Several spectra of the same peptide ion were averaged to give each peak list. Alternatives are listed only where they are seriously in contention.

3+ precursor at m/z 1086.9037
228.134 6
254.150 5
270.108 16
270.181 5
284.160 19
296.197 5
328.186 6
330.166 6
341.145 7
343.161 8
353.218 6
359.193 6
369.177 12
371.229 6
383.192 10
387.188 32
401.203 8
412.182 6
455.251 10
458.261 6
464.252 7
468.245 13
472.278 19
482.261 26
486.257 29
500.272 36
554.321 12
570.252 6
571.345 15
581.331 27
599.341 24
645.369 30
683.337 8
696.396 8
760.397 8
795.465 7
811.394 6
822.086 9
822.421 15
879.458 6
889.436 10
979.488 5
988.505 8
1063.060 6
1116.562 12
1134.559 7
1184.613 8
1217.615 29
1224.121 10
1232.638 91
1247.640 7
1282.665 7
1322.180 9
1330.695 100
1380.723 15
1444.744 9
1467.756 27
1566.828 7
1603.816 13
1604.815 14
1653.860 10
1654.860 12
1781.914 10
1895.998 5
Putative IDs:
1. VIGTEVPVPGGEASAIQSVHITQVEDAANTLR (prob. 0.99)
Mods: none | Chemical formula: C140H232N40O49
What each peak is:
| m/z | ion |
|---|---|
| 228.134 | int QV |
| 254.150 | int VPG |
| 270.181 | b3+ |
| 296.197 | int VPV |
| 330.166 | int TEV |
| 341.145 | int PGGE |
| 353.218 | b4-H2O+ |
| 371.229 | b4+ |
| 387.188 | int GTEV |
| 401.203 | int IGTE |
| 412.182 | int PGGEA |
| 472.278 | a5+ |
| 482.261 | b5-H2O+ |
| 500.272 | b5+ |
| 571.345 | a6+ |
| 581.331 | b6-H2O+ |
| 599.341 | b6+ |
| 645.369 | y6+ |
| 696.396 | b7+ |
| 760.397 | y7+ |
| 795.465 | b8+ |
| 889.436 | y8+ |
| 988.505 | y9+ |
| 1116.562 | y10+ |
| 1217.615 | y11+ |
| 1224.121 | y24-NH3++ |
| 1232.638 | y24++ |
| 1322.180 | y26-NH3++ |
| 1330.695 | y12+ |
| 1444.744 | y28++ |
| 1467.756 | y13+ |
| 1566.828 | y14+ |
| 1653.860 | y15+ |
| 1654.860 | y15+ 13C |
| 1781.914 | y16+ |

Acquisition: In terms of species, the sample is from Escherichia coli. Acquired with HCD fragmentation.